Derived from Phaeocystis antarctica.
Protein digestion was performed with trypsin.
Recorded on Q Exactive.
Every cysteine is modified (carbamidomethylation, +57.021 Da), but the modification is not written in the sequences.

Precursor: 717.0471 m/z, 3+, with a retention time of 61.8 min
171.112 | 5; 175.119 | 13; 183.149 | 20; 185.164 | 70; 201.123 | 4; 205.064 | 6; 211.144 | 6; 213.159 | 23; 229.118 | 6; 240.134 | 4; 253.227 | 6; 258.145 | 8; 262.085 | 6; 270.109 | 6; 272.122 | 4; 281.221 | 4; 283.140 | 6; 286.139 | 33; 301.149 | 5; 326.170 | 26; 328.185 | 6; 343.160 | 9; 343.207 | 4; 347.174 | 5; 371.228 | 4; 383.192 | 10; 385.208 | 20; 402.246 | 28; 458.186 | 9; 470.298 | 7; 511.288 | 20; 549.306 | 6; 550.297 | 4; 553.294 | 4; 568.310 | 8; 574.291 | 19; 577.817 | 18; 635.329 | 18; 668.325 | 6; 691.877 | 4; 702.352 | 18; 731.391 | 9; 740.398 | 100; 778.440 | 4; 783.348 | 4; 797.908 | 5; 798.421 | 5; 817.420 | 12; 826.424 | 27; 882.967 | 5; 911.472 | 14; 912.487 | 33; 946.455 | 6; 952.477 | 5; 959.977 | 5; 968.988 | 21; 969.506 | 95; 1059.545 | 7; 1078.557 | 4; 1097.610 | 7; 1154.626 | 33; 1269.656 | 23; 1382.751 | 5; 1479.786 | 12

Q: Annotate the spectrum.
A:
  175.119 y1
  402.246 y3
  574.291 y5
  702.352 y6
  912.487 y8
  969.506 y9
  1097.610 y10
  549.306 y10²⁺
  1154.626 y11
  577.817 y11²⁺
  1269.656 y12
  635.329 y12²⁺
  1382.751 y13
  691.877 y13²⁺
  1479.786 y14
  740.398 y14²⁺
  797.908 y15²⁺
  826.424 y16²⁺
  882.967 y17²⁺
  911.472 y18²⁺
  968.988 y19²⁺
  213.159 b2
  328.185 b3
  385.208 b4
  952.477 y9-NH3
  731.391 y14-H2O²⁺
  817.420 y16-H2O²⁺
  959.977 y19-H2O²⁺
  185.164 a2
  171.112 internal GL
  183.149 internal PI-CO
  201.123 internal ID-CO
  211.144 internal PI
  229.118 internal ID
  270.109 internal GDP
  272.122 internal GDV
  286.139 internal IDG
  301.149 internal DGK
  326.170 internal DPI
  343.160 internal DVQ
  383.192 internal LGDP
  511.288 internal PIDGK
  568.310 internal PIDGKG

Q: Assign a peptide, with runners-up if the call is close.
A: VIDGLGDPIDGKGPIQGDVQR
Confidence: high

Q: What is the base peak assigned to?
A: That's y14²⁺ at m/z 740.398, in other words the last 14 residues (PIDGKGPIQGDVQR), charge 2+.